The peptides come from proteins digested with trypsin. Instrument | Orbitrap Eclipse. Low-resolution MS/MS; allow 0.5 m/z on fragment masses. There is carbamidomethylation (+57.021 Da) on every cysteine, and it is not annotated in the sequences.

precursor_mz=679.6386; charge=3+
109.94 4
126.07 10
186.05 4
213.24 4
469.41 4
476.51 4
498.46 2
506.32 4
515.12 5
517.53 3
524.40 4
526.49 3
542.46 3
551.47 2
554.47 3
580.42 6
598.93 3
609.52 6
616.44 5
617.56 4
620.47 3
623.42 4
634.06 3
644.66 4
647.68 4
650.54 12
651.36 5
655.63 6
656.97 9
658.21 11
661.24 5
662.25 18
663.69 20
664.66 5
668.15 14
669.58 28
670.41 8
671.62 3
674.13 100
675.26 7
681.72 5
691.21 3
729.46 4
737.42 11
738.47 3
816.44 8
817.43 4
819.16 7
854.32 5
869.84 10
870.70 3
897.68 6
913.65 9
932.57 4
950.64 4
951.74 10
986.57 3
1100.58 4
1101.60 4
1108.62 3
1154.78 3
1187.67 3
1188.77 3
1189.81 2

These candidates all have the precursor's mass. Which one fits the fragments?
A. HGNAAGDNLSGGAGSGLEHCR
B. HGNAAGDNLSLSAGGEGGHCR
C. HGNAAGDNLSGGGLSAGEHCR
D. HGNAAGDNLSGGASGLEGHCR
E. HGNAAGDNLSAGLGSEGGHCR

Final answer: C, HGNAAGDNLSGGGLSAGEHCR.

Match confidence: 99%
Fragment matches: 658.21: y5+, 729.46: y6+, 816.44: y7+, 986.57: y9+, 1100.58: y11+, 1187.67: y12+, 950.64: y20++, 623.42: b7+, 737.42: b8+, 469.41: b10++, 526.49: b12++, 1108.62: b13+, 674.13: parent-H2O+++, 738.47: b8+ iso1, 817.43: y7+ iso1, 1101.60: y11+ iso1